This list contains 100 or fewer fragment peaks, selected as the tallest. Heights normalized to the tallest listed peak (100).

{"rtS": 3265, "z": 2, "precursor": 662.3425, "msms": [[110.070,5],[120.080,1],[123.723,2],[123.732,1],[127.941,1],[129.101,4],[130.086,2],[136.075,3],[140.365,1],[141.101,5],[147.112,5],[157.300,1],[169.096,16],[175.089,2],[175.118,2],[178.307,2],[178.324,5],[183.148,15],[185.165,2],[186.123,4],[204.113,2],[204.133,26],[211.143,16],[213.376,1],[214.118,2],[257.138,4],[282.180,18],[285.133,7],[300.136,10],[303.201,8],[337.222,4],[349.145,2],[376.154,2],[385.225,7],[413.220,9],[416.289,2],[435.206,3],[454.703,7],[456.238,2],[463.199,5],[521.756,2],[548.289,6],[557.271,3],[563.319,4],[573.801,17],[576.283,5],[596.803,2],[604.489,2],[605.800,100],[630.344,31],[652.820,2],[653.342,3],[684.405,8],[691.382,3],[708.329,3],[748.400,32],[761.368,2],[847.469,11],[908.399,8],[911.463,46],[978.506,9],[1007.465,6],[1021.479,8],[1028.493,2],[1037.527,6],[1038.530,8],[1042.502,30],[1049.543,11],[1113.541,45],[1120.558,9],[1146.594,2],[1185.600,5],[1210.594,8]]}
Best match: LPAMYGQM[Oxidation]LVGK
Chance of being right: 0.99
Molecular formula: C59H98N14O16S2
Cleavages seen: 11 of 11
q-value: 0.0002
Residues whose order the peaks leave open: none
Ions assigned:
y1 +K: 147.112
y2 +G: 204.133
y3 +V: 303.201
y4 +L: 416.289
y5 +M[Oxidation]: 563.319
y6 +Q: 691.382
y7 +G: 748.400
y8 +Y: 911.463
y8++: 456.238
y9 +M: 1042.502
y9++: 521.756
y10 +A: 1113.541
y10++: 557.271
y11 +P: 1210.594
y11++: 605.800
b2 +LP: 211.143
b3 +A: 282.180
b4 +M: 413.220
b5 +Y: 576.283
b7 +GQ: 761.368
b8 +M[Oxidation]: 908.399
b9 +L: 1021.479
b10 +V: 1120.558
y1-H2O: 129.101
y1-NH3: 130.086
y2-H2O: 186.123
y7-CH4SO: 684.405
y8-CH4SO: 847.469
y9-CH4SO: 978.506
y10-CH4SO: 1049.543
y11-CH4SO: 1146.594
y11-CH4SO++: 573.801
a2: 183.148
a4: 385.225
a5: 548.289
precursor-CH4SO++: 630.344
precursor-H2O++: 653.342
internal PA-CO: 141.101
internal PA: 169.096
internal PAM: 300.136
internal PAMY: 463.199
imm(Y): 136.075

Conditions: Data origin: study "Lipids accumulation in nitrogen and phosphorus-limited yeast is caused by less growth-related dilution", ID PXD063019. Organisms in this study: Yarrowia lipolytica and Rhodotorula toruloides. The proteins had been digested by trypsin. Note that fragmentation was by HCD.